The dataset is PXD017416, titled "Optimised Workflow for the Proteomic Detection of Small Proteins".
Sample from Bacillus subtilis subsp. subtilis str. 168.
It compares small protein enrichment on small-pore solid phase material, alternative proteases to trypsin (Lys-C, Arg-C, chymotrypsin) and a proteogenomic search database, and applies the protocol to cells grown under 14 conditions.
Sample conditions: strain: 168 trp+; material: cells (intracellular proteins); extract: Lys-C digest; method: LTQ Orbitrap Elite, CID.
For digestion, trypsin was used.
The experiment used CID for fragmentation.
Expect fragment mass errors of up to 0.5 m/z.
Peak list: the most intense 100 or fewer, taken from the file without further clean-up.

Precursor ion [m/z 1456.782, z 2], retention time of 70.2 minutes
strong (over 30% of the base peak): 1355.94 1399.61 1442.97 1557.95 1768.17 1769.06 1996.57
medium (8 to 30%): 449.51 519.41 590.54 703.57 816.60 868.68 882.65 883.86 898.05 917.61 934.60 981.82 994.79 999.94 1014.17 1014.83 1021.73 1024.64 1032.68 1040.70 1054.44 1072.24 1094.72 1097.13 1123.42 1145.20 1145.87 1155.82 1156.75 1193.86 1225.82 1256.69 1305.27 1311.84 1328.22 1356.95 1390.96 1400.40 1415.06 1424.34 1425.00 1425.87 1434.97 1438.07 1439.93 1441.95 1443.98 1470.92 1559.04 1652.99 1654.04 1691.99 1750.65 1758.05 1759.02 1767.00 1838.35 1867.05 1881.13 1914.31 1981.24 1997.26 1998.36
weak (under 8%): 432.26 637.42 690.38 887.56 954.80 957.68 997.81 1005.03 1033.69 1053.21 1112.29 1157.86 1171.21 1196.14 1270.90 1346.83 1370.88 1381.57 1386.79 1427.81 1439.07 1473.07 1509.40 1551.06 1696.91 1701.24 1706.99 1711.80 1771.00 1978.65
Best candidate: DGISAEVVDLRTVSPLDIDTIIASVE[Carbamidomethyl]K (confidence 70%)
Neutral mass: 2911.549 Da
Annotated peaks: y3 (432.26); y4 (519.41); y5 (590.54); y6 (703.57); y7 (816.60); b9-H2O (868.68); y8 (917.61); y17^2+ (957.68); b10-H2O (981.82); y18^2+ (1014.17); y9 (1032.68); y9 isotope (1033.69); y20-H2O^2+ (1112.29); y10 (1145.87); b11 (1155.82); b12 (1256.69); y23^2+ (1270.90); b13 (1355.94); b13 isotope (1356.95); y25^2+ (1370.88); y26^2+ (1399.61); b14-H2O (1425.00); b14-NH3 (1425.87); b14 (1442.97); b14 isotope (1443.98); y13 (1470.92); y14 (1557.95); y14 isotope (1559.04); b16 (1652.99); b16 isotope (1654.04); y16 (1758.05); y16 isotope (1759.02); b17 (1768.17); b17 isotope (1769.06); b18 (1881.13); y17 (1914.31)